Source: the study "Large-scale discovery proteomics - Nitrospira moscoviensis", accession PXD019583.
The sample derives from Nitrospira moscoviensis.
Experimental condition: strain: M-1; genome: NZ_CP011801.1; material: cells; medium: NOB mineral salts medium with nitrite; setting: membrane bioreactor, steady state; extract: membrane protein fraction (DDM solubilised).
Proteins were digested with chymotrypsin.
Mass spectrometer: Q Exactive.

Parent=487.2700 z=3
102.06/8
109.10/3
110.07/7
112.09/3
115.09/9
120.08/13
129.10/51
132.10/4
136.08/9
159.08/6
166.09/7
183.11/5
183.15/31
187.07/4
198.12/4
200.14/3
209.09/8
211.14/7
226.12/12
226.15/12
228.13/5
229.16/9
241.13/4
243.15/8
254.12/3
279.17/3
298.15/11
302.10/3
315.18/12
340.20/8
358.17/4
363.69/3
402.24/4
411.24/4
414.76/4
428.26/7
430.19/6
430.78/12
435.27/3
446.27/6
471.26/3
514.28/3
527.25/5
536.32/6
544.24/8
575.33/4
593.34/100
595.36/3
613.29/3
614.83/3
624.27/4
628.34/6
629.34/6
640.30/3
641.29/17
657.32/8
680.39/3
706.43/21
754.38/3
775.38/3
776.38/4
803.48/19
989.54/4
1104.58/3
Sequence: INKDGEPIGTRIF
Match probability: 99%
PTMs: none
Monoisotopic mass: 1458.7831 Da
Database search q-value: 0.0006
Source protein: Large ribosomal subunit protein uL14 (rplN, A0A0K2G9V3)
Location: 87-99
Protein's organism: Nitrospira moscoviensis
Residues the ladder does not order: I1-N2, G5-E6
Fragment matches:
102.06/8 imm. E
109.10/3 unassigned
110.07/7 unassigned
112.09/3 imm. R-NH3
115.09/9 unassigned
120.08/13 imm. F
129.10/51 unassigned
132.10/4 unassigned
136.08/9 unassigned
159.08/6 unassigned
166.09/7 y(1)
183.11/5 unassigned
183.15/31 unassigned
187.07/4 unassigned
198.12/4 unassigned
200.14/3 a(2)
209.09/8 unassigned
211.14/7 unassigned
226.12/12 unassigned
226.15/12 unassigned
228.13/5 b(2)
229.16/9 unassigned
241.13/4 unassigned
243.15/8 unassigned
254.12/3 unassigned
279.17/3 y(2)
298.15/11 unassigned
302.10/3 DGE internal
315.18/12 GTR internal
340.20/8 unassigned
358.17/4 NKD internal
363.69/3 unassigned
402.24/4 y(7)++
411.24/4 unassigned
414.76/4 unassigned
428.26/7 IGTR internal
430.19/6 KDGE internal
430.78/12 unassigned
435.27/3 y(3)
446.27/6 unassigned
471.26/3 b(4)
514.28/3 unassigned
527.25/5 unassigned
536.32/6 y(4)
544.24/8 unassigned
575.33/4 y(5)-H2O
593.34/100 y(5)
595.36/3 unassigned
613.29/3 unassigned
614.83/3 unassigned
624.27/4 unassigned
628.34/6 unassigned
629.34/6 unassigned
640.30/3 b(6)-NH3
641.29/17 unassigned
657.32/8 b(6)
680.39/3 unassigned
706.43/21 y(6)
754.38/3 b(7)
775.38/3 unassigned
776.38/4 unassigned
803.48/19 y(7)
989.54/4 y(9)
1104.58/3 y(10)